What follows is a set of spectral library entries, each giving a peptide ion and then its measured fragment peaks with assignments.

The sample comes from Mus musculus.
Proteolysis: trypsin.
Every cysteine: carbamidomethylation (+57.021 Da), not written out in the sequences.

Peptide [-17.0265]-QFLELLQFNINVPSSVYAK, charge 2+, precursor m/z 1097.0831
101.07	42	immonium Q
102.06	36	immonium E
110.07	40	?
120.08	99	immonium F
126.05	29	?
129.10	79	y1-H2O+
130.09	53	y1-NH3+
136.08	62	immonium Y
138.05	82	?
147.11	107	y1+
168.06	31	?
175.12	63	?
200.14	44	y2-H2O+
204.09	101	?
215.14	37	internal-LE-CO
218.15	63	y2+
227.17	44	internal-LL
228.13	42	internal-NI
242.15	82	internal-LQ
243.13	348	internal-LE
262.12	30	internal-FN
272.12	32	internal-PSS
302.17	46	?
344.20	95	a3+
353.18	54	?
355.23	47	internal-LLQ
356.22	101	internal-LEL
371.19	65	internal-VPSS
372.19	462	b3+
381.21	225	y3+
390.18	37	internal-QFN
473.24	50	a4+
480.28	48	y4+
486.23	47	?
501.23	929	b4+
503.25	44	?
534.25	41	internal-PSSVY
567.31	65	y5+
568.32	70	?
586.32	40	a5+
588.32	78	?
596.30	52	b5-H2O+
599.31	31	?
605.29	52	internal-PSSVYA
614.32	487	b5+
654.34	35	y6+
699.34	79	?
716.37	31	?
727.40	185	b6+
733.39	51	y7-H2O+
751.40	999	y7+
850.47	96	y8+
964.51	187	y9+
1002.52	89	b8+
1077.59	77	y10+
1191.64	108	y11+
1192.62	86	?
1229.65	50	b10+
1338.70	135	y12+
1449.72	42	y13-NH3+
1450.73	53	y13-NH3+ 13C
1466.75	64	y13+
1467.75	64	y13+ 13C
1579.83	29	y14+
Confidence: almost certain, 99%

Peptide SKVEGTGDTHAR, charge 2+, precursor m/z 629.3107
108.38	24	?
110.07	25	immonium H
116.74	25	?
129.10	999	?
171.11	38	?
175.12	97	y1+
183.15	40	?
195.08	29	?
198.12	75	b2-H2O+
199.11	24	b2-NH3+
201.12	32	internal-VE-CO
213.09	39	?
213.28	30	?
216.13	560	b2+
227.14	36	?
229.12	46	internal-VE
242.66	21	?
246.15	55	y2+
256.16	105	?
280.16	27	?
287.21	41	a3+
297.19	191	b3-H2O+
315.20	302	b3+
385.21	58	?
426.23	26	b4-H2O+
444.25	108	b4+
467.24	32	y4-NH3+
484.26	305	y4+
521.75	58	y10++
585.79	92	y11++
599.29	37	y5+
611.30	41	?
612.27	31	?
620.31	118	precursor-H2O++
648.24	27	?
656.32	155	y6+
757.36	110	y7+
797.36	42	y8-NH3+
814.38	712	y8+
925.42	110	y9-H2O+
926.40	44	?
943.42	885	y9+
1024.47	52	y10-H2O+
1025.46	37	y10-NH3+
1042.49	856	y10+
Confidence: almost certain, 99%

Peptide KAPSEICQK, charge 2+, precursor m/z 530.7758
101.07	50	immonium Q
102.06	55	immonium E
110.07	45	?
115.31	38	?
129.10	999	y1-H2O+
130.09	81	y1-NH3+
143.12	41	?
147.11	102	y1+
155.12	60	?
175.12	204	?
177.10	38	?
182.13	53	b2-H2O+
183.11	91	b2-NH3+
185.09	36	internal-PS
189.09	32	?
195.08	39	?
200.14	142	b2+
200.16	30	?
209.48	36	?
213.28	72	?
240.13	118	?
258.14	54	y2-NH3+
275.17	40	y2+
281.17	35	?
303.18	81	?
308.77	32	?
314.13	47	internal-PSE
358.68	37	?
385.84	33	?
393.19	44	?
408.72	40	?
427.22	53	?
431.21	383	y7++
435.20	85	y3+
512.75	40	?
521.76	111	?
545.30	73	?
548.29	59	y4+
619.30	44	?
674.34	80	?
677.33	50	y5+
716.35	41	?
764.37	199	y6+
785.38	59	?
803.39	182	?
832.40	43	?
861.41	569	y7+
932.45	181	y8+
Confidence: almost certain, 99%

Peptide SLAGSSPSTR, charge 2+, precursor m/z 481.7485
101.07	49	internal-AG-CO
102.06	67	?
105.07	54	?
110.07	264	?
120.08	35	?
127.05	64	?
128.11	34	?
129.07	50	internal-AG
129.10	448	?
130.09	140	?
132.08	45	?
136.08	37	?
140.07	34	?
141.10	53	?
147.11	208	?
157.13	34	?
166.06	33	?
172.07	46	?
173.13	999	a2+
175.12	206	y1+
185.09	35	internal-SP
201.12	429	b2+
215.14	57	?
216.10	62	internal-AGS
216.13	42	?
218.15	50	?
221.13	97	?
230.14	40	?
235.12	158	?
240.10	39	?
240.13	36	?
244.17	43	a3+
246.13	36	?
248.16	36	?
249.10	45	?
258.14	43	?
269.09	59	?
272.16	52	b3+
273.13	33	?
289.19	54	?
301.13	33	?
336.17	34	?
404.22	134	?
443.22	48	y4-NH3+
449.71	56	?
460.25	153	y4+
464.26	60	?
517.29	59	?
547.28	113	y5+
613.77	32	?
618.32	43	?
634.31	111	y6+
650.32	157	?
657.29	59	?
677.32	47	?
691.34	434	y7+
714.41	38	?
719.34	50	?
720.35	106	?
744.36	47	y8-H2O+
747.36	99	?
762.37	899	y8+
774.35	35	?
791.37	50	?
Confidence: almost certain, 99%